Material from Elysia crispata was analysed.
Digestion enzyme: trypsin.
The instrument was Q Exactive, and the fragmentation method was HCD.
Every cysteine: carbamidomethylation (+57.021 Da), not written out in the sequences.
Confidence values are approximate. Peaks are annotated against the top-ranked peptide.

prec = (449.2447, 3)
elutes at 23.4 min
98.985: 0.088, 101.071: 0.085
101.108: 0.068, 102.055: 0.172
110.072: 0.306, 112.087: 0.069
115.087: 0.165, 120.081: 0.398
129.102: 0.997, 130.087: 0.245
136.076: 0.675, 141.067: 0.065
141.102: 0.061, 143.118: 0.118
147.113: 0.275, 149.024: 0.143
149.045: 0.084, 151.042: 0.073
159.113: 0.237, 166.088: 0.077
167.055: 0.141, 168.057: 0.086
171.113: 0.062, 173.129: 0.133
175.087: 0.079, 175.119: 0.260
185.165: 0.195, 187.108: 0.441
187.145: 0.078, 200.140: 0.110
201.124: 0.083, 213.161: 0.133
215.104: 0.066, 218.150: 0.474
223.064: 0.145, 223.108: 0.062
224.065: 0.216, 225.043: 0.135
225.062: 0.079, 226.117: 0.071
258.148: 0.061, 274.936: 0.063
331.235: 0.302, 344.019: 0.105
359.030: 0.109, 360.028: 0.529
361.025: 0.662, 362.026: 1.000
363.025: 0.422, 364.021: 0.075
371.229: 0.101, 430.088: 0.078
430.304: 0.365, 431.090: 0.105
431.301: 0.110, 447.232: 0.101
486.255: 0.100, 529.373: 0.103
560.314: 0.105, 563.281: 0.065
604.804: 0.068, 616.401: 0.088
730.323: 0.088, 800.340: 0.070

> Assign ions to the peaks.
* 129.102 = y1-18
* 218.150 = y2
* 430.304 = y4
* 331.235 = y3
* 147.113 = y1
* 130.087 = y1-17
* 102.055 = Imm-E
* 200.140 = y2-18
* 529.373 = y5
* 371.229 = b3
* 486.255 = b4
* 730.323 = b6
* 616.401 = y6
* 201.124 = y2-17
* 800.340 = b7-17
* 101.108 = a1

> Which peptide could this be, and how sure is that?
KLEDEDSVVIAK, firm